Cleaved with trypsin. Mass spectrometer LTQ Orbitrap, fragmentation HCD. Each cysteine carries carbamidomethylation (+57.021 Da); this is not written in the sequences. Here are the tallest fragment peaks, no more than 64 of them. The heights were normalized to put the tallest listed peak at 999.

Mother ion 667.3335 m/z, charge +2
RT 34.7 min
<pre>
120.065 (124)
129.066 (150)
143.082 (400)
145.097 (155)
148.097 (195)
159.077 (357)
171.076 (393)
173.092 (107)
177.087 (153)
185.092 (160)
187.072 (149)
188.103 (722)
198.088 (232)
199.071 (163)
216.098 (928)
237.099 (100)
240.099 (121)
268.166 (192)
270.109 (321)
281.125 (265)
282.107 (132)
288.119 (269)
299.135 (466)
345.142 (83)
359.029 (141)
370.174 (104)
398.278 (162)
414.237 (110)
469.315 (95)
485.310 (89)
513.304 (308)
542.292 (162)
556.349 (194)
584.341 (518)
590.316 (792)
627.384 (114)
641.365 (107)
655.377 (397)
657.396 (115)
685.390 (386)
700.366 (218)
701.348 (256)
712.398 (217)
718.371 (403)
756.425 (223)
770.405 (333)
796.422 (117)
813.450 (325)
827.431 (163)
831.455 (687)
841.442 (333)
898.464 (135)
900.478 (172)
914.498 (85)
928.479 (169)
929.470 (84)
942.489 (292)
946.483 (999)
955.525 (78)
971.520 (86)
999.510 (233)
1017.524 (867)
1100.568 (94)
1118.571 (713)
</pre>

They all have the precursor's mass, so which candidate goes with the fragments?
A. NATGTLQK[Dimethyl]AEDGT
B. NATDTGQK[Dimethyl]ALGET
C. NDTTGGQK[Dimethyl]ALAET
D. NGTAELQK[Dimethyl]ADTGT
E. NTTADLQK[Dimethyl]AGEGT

NTTADLQK[Dimethyl]AGEGT, candidate E.

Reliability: 90%
Ion assignments: y1+ 120.065, int. AG 129.066, int. TA-CO 145.097, y2-H2O+ 159.077, int. TA 173.092, y2+ 177.087, int. AD 187.072, a2+ 188.103, b2-H2O+ 198.088, b2-NH3+ 199.071, b2+ 216.098, y3-H2O+ 288.119, b3-H2O+ 299.135, y4-H2O+ 345.142, b4-H2O+ 370.174, int. LQK[Dimethyl] 398.278, int. K[Dimethyl]AGE 414.237, int. LQK[Dimethyl]A 469.315, int. DLQK[Dimethyl] 513.304, y6+ 590.316, y7-H2O+ 700.366, y7-NH3+ 701.348, y7+ 718.371, y8-H2O+ 813.450, y8+ 831.455, b8+ 900.478, y9-H2O+ 928.479, y9+ 946.483, b9+ 971.520, y10-H2O+ 999.510, y10+ 1017.524, y11-H2O+ 1100.568, y11+ 1118.571